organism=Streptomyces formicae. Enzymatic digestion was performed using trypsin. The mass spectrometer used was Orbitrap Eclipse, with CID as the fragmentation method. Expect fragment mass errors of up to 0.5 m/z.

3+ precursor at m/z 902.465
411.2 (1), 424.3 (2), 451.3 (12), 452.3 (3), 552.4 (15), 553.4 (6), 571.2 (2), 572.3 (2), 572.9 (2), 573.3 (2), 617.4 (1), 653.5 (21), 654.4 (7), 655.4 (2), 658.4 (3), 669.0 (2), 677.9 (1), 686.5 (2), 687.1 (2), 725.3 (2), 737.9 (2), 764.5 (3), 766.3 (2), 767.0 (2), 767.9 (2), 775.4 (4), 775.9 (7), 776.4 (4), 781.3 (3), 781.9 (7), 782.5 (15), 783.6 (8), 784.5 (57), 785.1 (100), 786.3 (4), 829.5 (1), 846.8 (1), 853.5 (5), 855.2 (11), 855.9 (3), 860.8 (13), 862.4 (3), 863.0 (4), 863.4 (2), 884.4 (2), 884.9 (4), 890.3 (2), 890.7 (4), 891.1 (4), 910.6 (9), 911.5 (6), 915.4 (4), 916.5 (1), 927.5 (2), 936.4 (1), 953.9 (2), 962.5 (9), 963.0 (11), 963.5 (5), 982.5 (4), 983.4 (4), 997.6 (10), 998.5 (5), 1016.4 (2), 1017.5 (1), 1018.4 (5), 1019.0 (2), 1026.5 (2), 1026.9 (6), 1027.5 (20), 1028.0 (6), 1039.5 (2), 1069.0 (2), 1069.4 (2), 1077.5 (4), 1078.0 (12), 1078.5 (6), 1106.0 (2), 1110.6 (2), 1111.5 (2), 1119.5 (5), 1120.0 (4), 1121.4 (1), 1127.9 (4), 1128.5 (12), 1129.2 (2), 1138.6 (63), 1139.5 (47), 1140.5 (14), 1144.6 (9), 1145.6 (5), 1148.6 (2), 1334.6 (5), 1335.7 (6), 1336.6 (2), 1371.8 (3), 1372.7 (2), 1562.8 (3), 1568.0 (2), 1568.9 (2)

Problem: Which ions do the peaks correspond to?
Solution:
- b11, 1138.6
- y13++, 784.5
- b11 iso1, 1139.5
- y3, 653.5
- y4, 782.5
- y2, 552.4
- y1, 451.3
- b23++, 1128.5
- b22++, 1078.0
- b17++, 855.2
- y7, 997.6
- y6, 910.6
- b20++ or y17++, 962.5
- y8, 1144.6
- y4 iso1, 783.6
- y3 iso1, 654.4
- y2 iso1, 553.4
- b21++, 1026.9
- y8 iso1, 1145.6
- y5, 853.5
- y7 iso1, 998.5
- b13, 1334.6
- b9, 982.5
- y11, 1371.8
- b16++, 781.3
- y1 iso1, 452.3
- y4-H2O, 764.5
- a11, 1110.6
- y11 iso1, 1372.7
- b10, 1039.5
- b7-NH3, 766.3

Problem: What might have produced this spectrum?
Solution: SDHAPFQQAGVPVGGIFSGAETTK[+304.2071]
Estimated confidence: 99%
Close rivals: none found